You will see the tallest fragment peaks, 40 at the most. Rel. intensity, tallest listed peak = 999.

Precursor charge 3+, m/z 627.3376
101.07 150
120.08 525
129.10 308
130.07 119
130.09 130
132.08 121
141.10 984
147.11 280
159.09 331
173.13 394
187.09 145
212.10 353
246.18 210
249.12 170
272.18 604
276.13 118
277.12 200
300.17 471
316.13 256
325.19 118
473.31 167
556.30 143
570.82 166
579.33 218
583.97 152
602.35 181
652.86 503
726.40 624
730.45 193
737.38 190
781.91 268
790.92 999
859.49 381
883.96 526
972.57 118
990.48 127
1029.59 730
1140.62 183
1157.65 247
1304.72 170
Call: IWEFFQGIEKEGGIVK
Conf.: confident, 99%
PTMs: none
Elemental formula: C90H134N20O24
Intensity explained: 77%
From protein: Methylmalonyl-CoA mutase (Amuc_1984, B2UNS9)
Location: 406-421
Taxon: Akkermansia muciniphila
Observed mass: 1878.991 Da
Fragment annotation: Imm-Q 101.07; Imm-F 120.08; y1-H2O 129.10; y1-NH3 130.09; y1 147.11; Imm-W 159.09; y2 246.18; internal-EF-CO 249.12; a2 272.18; internal-FQ 276.13; internal-EF 277.12; b2 300.17; internal-WE 316.13; y5 473.31; y11-NH3++ 570.82; y11++ 579.33; y6 602.35; y12++ 652.86; y13++ 726.40; y7 730.45; y14-H2O++ 781.91; y14++ 790.92; y8 859.49; y15++ 883.96; y9 972.57; y10 1029.59; y11-NH3 1140.62; y11 1157.65; y12 1304.72

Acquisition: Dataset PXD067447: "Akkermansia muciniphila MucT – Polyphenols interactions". Origin (species): Akkermansia muciniphila ATCC BAA-835. Recorded for this sample: strain: MucT (ATCC BAA-835); material: cells; medium: basal medium; treatment: vehicle control; time: 21 h. Digestion: trypsin. MS2 spectra: HCD, acquired on Orbitrap Exploris 480.